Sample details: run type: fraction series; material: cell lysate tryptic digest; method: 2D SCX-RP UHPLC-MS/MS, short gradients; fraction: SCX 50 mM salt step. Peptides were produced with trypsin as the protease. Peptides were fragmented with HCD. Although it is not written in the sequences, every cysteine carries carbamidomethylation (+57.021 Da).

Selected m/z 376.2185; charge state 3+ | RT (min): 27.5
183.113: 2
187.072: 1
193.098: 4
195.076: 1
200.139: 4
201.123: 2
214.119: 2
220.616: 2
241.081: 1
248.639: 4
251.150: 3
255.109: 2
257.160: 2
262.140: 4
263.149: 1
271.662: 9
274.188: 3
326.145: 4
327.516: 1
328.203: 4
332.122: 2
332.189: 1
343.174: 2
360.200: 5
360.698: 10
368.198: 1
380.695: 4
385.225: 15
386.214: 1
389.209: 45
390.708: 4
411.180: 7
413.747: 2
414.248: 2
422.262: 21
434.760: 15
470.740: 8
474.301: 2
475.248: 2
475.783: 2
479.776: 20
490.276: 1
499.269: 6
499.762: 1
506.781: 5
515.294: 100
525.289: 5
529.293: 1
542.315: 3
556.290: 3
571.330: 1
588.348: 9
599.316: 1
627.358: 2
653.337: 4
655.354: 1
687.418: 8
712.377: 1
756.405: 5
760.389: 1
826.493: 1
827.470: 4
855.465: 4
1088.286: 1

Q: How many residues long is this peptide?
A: 10 residues in total.

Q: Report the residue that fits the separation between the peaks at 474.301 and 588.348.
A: Difference 114.047, in line with asparagine (N) (residue mass 114.043).

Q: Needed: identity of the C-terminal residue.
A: Arginine, symbol R.

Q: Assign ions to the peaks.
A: 183.11 [VT-18 internal], 187.07 [AD internal], 201.12 [VT internal], 214.12 [VN internal], 220.62 [b4^2], 257.16 [y2-17], 274.19 [y2], 343.17 [ADR internal], 413.75 [y7-17^2], 422.26 [y7^2], 474.30 [y4], 479.78 [y8^2], 506.78 [y9-17^2], 515.29 [y9^2], 588.35 [y5], 653.34 [b6], 687.42 [y6], 826.49 [y7-17]

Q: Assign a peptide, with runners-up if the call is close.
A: PADRVNVTVR - 0.99

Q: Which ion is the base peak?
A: For m/z 515.294, the assignment is y9^2: the last 9 residues (ADRVNVTVR), charge 2+.

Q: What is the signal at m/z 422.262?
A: Assignment for m/z 422.262: y7^2, i.e. the last 7 residues (RVNVTVR), charge 2+.